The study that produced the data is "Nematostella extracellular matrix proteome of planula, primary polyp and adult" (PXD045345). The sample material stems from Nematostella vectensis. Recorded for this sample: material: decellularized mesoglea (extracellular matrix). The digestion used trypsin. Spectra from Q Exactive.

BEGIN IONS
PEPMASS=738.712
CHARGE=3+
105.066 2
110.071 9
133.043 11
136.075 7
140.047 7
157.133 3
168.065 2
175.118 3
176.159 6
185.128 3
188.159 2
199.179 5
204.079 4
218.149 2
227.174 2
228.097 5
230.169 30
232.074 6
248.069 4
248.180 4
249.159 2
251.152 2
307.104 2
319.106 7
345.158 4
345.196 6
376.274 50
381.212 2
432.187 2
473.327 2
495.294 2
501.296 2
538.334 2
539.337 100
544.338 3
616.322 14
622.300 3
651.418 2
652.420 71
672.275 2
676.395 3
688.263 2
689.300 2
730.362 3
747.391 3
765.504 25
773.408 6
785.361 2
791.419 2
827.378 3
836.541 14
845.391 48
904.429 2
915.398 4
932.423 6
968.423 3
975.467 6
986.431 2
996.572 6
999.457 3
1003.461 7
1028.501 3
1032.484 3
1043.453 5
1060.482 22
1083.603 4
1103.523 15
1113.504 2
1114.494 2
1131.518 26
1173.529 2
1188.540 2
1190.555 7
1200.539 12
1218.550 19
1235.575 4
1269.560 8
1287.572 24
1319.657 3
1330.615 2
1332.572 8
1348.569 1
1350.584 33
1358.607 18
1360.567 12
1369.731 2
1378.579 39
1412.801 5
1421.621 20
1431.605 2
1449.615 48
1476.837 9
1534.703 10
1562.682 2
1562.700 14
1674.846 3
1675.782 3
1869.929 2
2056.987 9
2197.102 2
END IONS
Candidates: {"(tmt)-DRDNDSAGASC(cam)AIIYK(tmt)": 0.99}
Modified residues: a TMT 6/10/11-plex tag on the N-terminus, carbamidomethylation on C11 and a TMT 6/10/11-plex tag on K16
Matched intensity: 80%
Cleavages seen: 15 of 15
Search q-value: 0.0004
Fragment assignments: imm. C(cam) at 133.043; imm. Y at 136.075; internal-AI-CO at 157.133; internal-AI at 185.128; internal-II-CO at 199.179; internal-C(cam)A-CO at 204.079; internal-II at 227.174; whole tag at 230.169; internal-C(cam)A at 232.074; internal-SC(cam) at 248.069; b2²⁺ at 251.152; internal-ASC(cam) at 319.106; internal-C(cam)AI at 345.158; b1 at 345.196; y1 at 376.274; internal-SC(cam)AI at 432.187; b2 at 501.296; y2 at 539.337; b3 at 616.322; y3 at 652.420; b4 at 730.362; y4 at 765.504; b5-H2O at 827.378; y5 at 836.541; b5 at 845.391; a6 at 904.429; b6-NH3 at 915.398; b6 at 932.423; a7 at 975.467; b7-NH3 at 986.431; y6 at 996.572; b7 at 1003.461; a8 at 1032.484; b8-NH3 at 1043.453; b8 at 1060.482; y7 at 1083.603; a9 at 1103.523; b9-H2O at 1113.504; b9-NH3 at 1114.494; b9 at 1131.518; a10 at 1190.555; b10-H2O at 1200.539; b10 at 1218.550; a11 at 1350.584; b11-H2O at 1360.567; y11 at 1369.731; b11 at 1378.579; a12 at 1421.621; b12-H2O at 1431.605; b12 at 1449.615; a13 at 1534.703; b13 at 1562.700; b14 at 1675.782; y15 at 1869.929